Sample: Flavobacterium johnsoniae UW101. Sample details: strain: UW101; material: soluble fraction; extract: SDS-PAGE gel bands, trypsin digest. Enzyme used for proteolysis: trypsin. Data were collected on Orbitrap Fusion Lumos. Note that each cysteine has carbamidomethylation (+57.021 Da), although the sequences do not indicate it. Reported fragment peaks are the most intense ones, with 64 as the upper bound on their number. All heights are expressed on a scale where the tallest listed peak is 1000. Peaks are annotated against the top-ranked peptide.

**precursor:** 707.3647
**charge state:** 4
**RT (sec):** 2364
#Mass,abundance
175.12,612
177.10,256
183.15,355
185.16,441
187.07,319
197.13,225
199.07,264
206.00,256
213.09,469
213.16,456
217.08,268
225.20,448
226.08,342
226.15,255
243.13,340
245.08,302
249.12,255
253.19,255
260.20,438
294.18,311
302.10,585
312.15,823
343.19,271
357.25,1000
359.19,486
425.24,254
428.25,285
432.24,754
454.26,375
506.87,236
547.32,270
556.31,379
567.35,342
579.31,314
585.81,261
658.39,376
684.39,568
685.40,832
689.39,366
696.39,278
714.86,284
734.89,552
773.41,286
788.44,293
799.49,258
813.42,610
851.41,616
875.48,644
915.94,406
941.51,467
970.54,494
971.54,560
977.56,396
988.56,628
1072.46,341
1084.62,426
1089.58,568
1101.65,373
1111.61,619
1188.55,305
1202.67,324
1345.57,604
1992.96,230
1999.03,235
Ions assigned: 175.12: y1+, 547.32: y5+, 813.42: y7+, 941.51: y8+, 1111.61: y10+, 556.31: y10++, 734.89: y13++, 226.15: b2+, 454.26: b4+, 567.35: b5+, 696.39: b6+, 428.25: int GLKE
Top candidate: (+26.02)-AKDILEADTDFIDEIGLKEHLSATR, 35%
Measured neutral mass: 2825.430 Da